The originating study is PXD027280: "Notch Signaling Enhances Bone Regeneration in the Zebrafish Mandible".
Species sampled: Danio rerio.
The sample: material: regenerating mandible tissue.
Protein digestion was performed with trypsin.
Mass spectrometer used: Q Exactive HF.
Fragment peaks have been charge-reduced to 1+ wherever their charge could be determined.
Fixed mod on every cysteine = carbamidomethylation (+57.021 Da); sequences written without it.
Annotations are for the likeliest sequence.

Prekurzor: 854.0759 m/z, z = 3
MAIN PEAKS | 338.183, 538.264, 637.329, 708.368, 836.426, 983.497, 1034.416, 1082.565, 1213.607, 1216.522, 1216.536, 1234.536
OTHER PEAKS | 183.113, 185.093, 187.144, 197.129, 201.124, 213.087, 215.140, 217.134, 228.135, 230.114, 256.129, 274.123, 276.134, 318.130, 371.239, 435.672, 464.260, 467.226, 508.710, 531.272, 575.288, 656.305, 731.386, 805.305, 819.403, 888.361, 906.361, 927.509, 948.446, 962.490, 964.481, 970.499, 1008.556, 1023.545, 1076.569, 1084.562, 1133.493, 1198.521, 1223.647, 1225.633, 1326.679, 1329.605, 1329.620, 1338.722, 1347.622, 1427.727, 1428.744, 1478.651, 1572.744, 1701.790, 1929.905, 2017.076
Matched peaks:
- VT-H2O internal, 183.113
- TI-CO internal, 187.144
- TI-H2O internal, 197.129
- VT internal, 201.124
- TI internal, 215.140
- QV internal, 228.135
- TQ internal, 230.114
- FQ internal, 276.134
- DTT internal, 318.130
- y2, 338.183
- y3, 467.226
- b10-H2O 2+, 508.710
- y4, 538.264
- y5, 637.329
- y6, 708.368
- b8, 805.305
- y7-NH3, 819.403
- y7, 836.426
- b9, 906.361
- y8, 983.497
- b10, 1034.416
- y9, 1082.565
- b11, 1133.493
- y10, 1213.607
- b12-H2O, 1216.522
- b12, 1234.536
- y11, 1326.679
- b13-H2O, 1329.605
- b13, 1347.622
- y12, 1427.727
- b14, 1478.651
Top hit: SSHGGYDTTQVTIMVFQAVAEYR
Confidence: high
Elemental formula: C112H170N30O37S; Mass error: -0.2 ppm; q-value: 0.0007; Protein's organism: Danio rerio; Observed mass: 2559.206 Da